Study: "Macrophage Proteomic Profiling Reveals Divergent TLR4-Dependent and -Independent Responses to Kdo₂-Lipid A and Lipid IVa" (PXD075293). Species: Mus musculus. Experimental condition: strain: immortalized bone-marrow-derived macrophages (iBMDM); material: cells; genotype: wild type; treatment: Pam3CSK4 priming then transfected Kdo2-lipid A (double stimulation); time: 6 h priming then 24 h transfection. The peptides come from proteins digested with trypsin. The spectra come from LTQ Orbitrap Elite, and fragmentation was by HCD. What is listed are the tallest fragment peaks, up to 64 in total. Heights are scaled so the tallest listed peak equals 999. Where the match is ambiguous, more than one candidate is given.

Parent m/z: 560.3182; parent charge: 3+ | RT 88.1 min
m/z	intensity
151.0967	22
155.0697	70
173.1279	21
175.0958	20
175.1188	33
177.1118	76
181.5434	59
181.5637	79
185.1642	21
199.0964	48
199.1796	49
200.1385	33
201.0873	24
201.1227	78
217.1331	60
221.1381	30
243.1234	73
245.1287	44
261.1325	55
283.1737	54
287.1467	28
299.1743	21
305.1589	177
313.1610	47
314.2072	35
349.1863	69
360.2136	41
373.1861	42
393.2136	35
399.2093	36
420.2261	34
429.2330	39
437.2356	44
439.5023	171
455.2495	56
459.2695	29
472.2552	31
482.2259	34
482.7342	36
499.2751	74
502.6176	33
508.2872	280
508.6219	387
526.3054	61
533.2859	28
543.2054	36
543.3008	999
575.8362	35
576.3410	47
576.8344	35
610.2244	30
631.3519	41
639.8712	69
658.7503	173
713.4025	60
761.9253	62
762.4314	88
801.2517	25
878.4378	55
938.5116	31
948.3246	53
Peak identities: [(175.1188, "y1"), (420.2261, "y8++"), (459.2695, "y4"), (508.2872, "y14+++"), (508.6219, "y14+++ iso1"), (526.3054, "y10++"), (575.8362, "y11++"), (576.3410, "y11++ iso1"), (631.3519, "y12-NH3++"), (639.8712, "y12++"), (713.4025, "y13++"), (761.9253, "y14++"), (762.4314, "y14++ iso1"), (938.5116, "y9")]
Best candidate: GVPFQVLVATHAGLNR
Conf.: high, 90%
Other candidates: none found
Modified residues: none; Explained intensity: 27%; Cleavages seen: 9 of 15; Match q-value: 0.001; Taxon: Mus musculus; Cleavage: one end was not made by the enzyme; Order not fixed by the main ion series: G1-V2, A9-A12, G13-N15